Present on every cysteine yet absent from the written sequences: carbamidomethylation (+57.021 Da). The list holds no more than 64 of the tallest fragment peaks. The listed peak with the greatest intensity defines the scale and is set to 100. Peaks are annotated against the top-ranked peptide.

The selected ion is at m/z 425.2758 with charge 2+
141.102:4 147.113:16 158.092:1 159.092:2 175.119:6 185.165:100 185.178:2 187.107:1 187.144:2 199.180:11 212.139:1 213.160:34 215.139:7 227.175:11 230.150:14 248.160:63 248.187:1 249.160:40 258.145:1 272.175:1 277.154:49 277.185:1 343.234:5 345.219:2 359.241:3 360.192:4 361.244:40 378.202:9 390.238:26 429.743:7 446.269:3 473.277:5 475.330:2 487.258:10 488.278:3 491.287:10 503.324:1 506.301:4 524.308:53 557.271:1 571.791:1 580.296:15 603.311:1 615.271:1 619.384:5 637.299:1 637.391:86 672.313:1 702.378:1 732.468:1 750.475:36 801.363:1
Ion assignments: {"147.113": "y1", "185.165": "a2", "187.144": "internal LT-CO", "199.180": "internal LI-CO", "213.160": "b2", "215.139": "internal LT", "227.175": "internal LI", "230.150": "y2-H2O", "248.160": "y2", "249.160": "internal IY-CO", "277.154": "internal IY", "343.234": "y3-H2O", "360.192": "internal YLT-H2O", "361.244": "y3", "378.202": "internal YLT", "390.238": "internal LIY", "491.287": "internal IYLT", "503.324": "internal LIYL", "506.301": "y4-H2O", "524.308": "y4", "619.384": "y5-H2O", "637.391": "y5", "732.468": "y6-H2O", "750.475": "y6"}
Top candidate: VLIYLTK (confidence 99%)
Modified residues: none | Chemical formula: C42H72N8O10 | Mass error: -0.1 ppm | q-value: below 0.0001

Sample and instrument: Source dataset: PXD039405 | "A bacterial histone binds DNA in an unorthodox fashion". The sample: organism: Bdellovibrio bacteriovorus; material: cells; extract: whole cell extract; method: Q Exactive, HCD, 120 min gradient. Cleaved with trypsin. Peptides were fragmented with HCD.